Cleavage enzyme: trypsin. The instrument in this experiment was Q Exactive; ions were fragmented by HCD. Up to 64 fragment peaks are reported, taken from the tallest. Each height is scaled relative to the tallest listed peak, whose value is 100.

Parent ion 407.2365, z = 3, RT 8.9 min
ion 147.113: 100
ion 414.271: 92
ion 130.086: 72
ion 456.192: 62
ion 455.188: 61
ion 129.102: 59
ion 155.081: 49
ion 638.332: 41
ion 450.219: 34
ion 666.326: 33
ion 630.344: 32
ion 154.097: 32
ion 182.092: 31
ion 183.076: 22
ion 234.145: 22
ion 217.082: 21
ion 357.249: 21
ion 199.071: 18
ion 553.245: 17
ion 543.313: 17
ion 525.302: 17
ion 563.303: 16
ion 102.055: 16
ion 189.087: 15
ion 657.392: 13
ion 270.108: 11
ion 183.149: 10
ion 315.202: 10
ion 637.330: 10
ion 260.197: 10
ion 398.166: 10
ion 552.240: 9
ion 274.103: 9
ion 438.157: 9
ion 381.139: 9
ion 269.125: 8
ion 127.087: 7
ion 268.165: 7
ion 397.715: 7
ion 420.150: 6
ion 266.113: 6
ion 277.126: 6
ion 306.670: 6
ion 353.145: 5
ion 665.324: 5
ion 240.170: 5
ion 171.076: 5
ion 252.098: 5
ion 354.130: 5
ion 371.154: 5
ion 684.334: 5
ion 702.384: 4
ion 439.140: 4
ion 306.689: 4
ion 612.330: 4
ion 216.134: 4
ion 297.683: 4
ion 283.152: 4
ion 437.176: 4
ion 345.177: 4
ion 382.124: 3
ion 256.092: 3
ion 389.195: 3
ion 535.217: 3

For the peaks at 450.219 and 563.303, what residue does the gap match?
Spacing 113.084 -> leucine or isoleucine (L/I), residue mass 113.084.

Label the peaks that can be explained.
y1 +K	147.113
y2 +S	234.145
y4 +SE	450.219
y5 +I	563.303
b2 2+ +KK	129.102
b6	657.392
y1-NH3	130.086
y2-H2O	216.134
y3-H2O	345.177
b2-NH3	240.170
immonium E	102.055

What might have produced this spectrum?
KKASELISESK - 95%

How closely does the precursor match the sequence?
Computed m/z 407.2346, giving +4.7 ppm error.

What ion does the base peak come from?
Assignment for m/z 147.113: y1, i.e. the last residue (K), charge 1+.

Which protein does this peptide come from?
Nebulin-related-anchoring protein (NRAP, Q86VF7), residues 1193 to 1203.